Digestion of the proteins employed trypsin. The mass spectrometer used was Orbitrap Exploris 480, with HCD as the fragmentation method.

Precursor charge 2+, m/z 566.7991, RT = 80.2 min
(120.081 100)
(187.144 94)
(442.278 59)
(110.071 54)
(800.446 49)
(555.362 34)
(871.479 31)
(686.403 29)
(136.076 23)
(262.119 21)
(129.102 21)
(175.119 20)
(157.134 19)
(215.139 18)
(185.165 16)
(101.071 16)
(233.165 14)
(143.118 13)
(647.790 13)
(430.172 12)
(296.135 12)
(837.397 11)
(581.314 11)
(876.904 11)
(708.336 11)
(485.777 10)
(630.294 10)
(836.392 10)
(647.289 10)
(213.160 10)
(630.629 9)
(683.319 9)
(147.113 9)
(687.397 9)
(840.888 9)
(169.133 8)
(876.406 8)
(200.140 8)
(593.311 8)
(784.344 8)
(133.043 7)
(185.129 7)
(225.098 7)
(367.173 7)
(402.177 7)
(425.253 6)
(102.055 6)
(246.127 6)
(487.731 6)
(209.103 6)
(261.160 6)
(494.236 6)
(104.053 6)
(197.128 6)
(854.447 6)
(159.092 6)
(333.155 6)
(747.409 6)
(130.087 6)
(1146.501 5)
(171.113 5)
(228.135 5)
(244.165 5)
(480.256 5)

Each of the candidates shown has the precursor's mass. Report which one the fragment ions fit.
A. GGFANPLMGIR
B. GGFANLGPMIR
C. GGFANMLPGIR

C
Counting the matched b and y ions gives 6 for A, 6 for B and 8 for C.

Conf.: 99%
Peak annotations: Imm-M (104.053); Imm-F (120.081); y1 (175.119); b3 (262.119); b4 (333.155); y4-NH3 (425.253); b5-NH3 (430.172); y4 (442.278); y5 (555.362); y6 (686.403); y7 (800.446); y8 (871.479)
Further peaks fit a co-eluting peptide: TLASHALC[+57.0215]IFGDHQDVMSTR [z=4] - b2 (215.139); y4 (494.236); y5 (593.311); y6 (708.336); y7 (836.392)